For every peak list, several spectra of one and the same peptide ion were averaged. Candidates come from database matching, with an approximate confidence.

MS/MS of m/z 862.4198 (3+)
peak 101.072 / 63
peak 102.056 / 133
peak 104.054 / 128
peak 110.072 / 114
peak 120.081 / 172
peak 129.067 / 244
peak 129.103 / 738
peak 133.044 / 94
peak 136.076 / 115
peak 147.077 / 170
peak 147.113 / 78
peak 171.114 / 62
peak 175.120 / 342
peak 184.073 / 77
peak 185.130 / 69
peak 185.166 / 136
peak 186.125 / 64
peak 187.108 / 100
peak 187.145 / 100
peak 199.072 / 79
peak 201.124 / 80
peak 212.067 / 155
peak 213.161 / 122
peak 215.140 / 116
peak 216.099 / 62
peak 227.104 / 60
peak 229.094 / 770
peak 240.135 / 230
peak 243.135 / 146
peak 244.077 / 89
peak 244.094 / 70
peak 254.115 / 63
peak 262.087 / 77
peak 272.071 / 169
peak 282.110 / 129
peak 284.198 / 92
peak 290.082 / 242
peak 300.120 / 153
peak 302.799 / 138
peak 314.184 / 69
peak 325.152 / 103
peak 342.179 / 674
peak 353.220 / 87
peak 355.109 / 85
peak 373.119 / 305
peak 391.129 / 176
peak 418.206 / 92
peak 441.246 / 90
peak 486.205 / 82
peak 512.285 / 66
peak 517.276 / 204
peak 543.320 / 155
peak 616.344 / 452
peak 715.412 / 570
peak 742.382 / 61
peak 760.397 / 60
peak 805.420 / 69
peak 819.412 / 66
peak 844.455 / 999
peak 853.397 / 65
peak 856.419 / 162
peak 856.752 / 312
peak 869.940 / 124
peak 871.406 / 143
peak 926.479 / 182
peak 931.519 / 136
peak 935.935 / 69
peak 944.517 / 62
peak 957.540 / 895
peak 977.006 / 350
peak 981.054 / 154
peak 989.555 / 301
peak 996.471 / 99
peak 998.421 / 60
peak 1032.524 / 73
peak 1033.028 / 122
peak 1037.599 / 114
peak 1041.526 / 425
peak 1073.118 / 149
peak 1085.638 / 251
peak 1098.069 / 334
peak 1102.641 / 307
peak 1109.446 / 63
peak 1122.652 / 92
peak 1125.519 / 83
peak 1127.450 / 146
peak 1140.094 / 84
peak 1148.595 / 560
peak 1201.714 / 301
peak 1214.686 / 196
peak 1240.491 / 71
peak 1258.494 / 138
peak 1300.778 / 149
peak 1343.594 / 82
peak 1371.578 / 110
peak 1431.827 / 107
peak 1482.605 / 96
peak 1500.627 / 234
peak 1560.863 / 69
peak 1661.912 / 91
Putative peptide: EC[Carbamidomethyl]TLETLEEMLEKLEVVVNER with a sodium ion in place of a proton (+21.982 Da); the site is not settled, 99%
Protein's organism: Escherichia coli
Labelled peaks:
- a1, 102.056
- imm(M), 104.054
- imm(C(cam)), 133.044
- y1, 175.120
- int(TL-CO), 187.145
- int(TL), 215.140
- int(NE-CO), 216.099
- int(LE), 243.135
- int(NE), 244.094
- a2, 262.087
- b2-H2O, 272.071
- b2, 290.082
- b3-H2O, 373.119
- b3, 391.129
- y3, 418.206
- b4-H2O, 486.205
- y4, 517.276
- y9(2+), 543.320
- y5, 616.344
- y6, 715.412
- y20(3+), 819.412
- y7, 844.455
- prec-H2O(3+), 856.419
- prec-NH3(3+), 856.752
- y14(2+), 869.940
- b14(2+), 871.406
- y15(2+), 926.479
- b15(2+), 935.935
- y8, 957.540
- y16(2+), 977.006
- b8, 998.421
- y17-H2O(2+), 1032.524
- y17-H2O(2+) 13C, 1033.028
- y17(2+), 1041.526
- y9, 1085.638
- y18(2+), 1098.069
- b9-H2O, 1109.446
- b9, 1127.450
- y19(2+), 1148.595
- y10, 1214.686
- b10-H2O, 1240.491
- b10, 1258.494
- a11, 1343.594
- b11, 1371.578
- b12-H2O, 1482.605
- b12, 1500.627

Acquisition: The sample material stems from Escherichia coli. Precursor fragmentation: HCD.